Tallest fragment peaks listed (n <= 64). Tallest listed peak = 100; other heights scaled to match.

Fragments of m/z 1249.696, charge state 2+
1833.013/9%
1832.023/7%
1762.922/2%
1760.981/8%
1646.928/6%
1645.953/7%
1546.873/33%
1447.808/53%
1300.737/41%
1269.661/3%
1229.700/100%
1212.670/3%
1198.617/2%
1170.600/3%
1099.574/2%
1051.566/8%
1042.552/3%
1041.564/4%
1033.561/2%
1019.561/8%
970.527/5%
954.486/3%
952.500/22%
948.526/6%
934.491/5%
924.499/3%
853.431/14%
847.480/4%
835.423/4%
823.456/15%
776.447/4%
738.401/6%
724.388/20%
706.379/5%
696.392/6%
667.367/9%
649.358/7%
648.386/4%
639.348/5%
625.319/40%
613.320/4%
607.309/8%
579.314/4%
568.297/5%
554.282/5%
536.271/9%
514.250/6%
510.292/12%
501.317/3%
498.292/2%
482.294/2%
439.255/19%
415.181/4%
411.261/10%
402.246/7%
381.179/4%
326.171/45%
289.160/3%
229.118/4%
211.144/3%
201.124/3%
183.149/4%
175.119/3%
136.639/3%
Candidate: EVPLDIADVVFAPIATAQFVLNR
Chance of being right: 0.90
Modified residues: none; Molecular formula: C116H184N28O33; Matched intensity: 79%; Cleavages seen: 20 of 22; Protein: Cell division protein FtsA (ftsA, B2ULV3); Location: 176-198; Organism: Akkermansia muciniphila; Neutral mass: 2497.377 Da; Residues whose order the peaks leave open: E1-V2, P13-I14
Explained peaks: [(1229.700, "y11+"), (1447.808, "y13+"), (326.171, "b3+"), (1300.737, "y12+"), (625.319, "int PLDIAD"), (1546.873, "y14+"), (952.500, "b9+"), (439.255, "b4+"), (853.431, "b8+"), (510.292, "int PLDIA"), (411.261, "a4+"), (536.271, "b5-H2O+"), (667.367, "b6+"), (1051.566, "b10+"), (1760.981, "y16+"), (1019.561, "y9+"), (649.358, "b6-H2O+"), (1645.953, "y15+"), (402.246, "y3+"), (948.526, "y8+"), (738.401, "b7+"), (934.491, "b9-H2O+"), (554.282, "b5+"), (183.149, "int PL-CO"), (835.423, "b8-H2O+"), (847.480, "y7+"), (415.181, "int DIAD"), (229.118, "b2+"), (776.447, "y6+"), (648.386, "y5+"), (501.317, "y4+"), (211.144, "int PL"), (201.124, "a2+"), (175.119, "y1+"), (1269.661, "b12+"), (1212.670, "y11-NH3+"), (924.499, "a9+"), (289.160, "y2+"), (1033.561, "b10-H2O+")]

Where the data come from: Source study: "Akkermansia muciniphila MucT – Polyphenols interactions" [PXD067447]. Biological source: Akkermansia muciniphila ATCC BAA-835. Conditions of this sample: strain: MucT (ATCC BAA-835); material: cells; medium: basal medium; treatment: vehicle control; time: 21 h. Digestion enzyme: trypsin. Tandem mass spectra were obtained on Orbitrap Exploris 480 by means of HCD fragmentation.